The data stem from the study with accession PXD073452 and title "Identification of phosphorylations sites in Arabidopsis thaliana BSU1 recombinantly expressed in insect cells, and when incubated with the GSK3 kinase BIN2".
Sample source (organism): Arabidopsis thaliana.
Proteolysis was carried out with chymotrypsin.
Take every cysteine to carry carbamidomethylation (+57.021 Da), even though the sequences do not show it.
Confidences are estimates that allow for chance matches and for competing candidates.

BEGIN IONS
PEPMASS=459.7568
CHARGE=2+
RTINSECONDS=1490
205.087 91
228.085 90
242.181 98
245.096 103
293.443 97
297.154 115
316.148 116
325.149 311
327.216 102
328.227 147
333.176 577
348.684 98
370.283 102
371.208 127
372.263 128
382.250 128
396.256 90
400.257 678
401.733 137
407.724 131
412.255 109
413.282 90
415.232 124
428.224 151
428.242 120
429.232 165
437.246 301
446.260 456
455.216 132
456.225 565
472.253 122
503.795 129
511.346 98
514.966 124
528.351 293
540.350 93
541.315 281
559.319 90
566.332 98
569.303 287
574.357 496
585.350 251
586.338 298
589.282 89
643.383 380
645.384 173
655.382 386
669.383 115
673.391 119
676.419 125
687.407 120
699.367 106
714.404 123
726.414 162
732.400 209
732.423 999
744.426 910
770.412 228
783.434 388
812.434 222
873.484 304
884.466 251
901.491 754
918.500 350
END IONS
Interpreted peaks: 333.176 (y3) | 446.260 (y4) | 574.357 (y5) | 732.423 (y7) | 586.338 (b5) | 415.232 (b7^2+) | 316.148 (y3-17) | 429.232 (y4-17) | 714.404 (y7-18) | 456.225 (b4-17) | 569.303 (b5-17) | 812.434 (b7-17) | 918.500 (precursor) | 370.283 (KIK internal) | 400.257 (GTKI internal)
Top candidate: WGTKIKDA
Match probability: 0.99
Precursor mass error: +2.2 ppm
Bond coverage: 5 of 7
Protein's organism: Bos taurus
Precursor neutral mass: 917.499 Da
Cleavage: one end was not made by the enzyme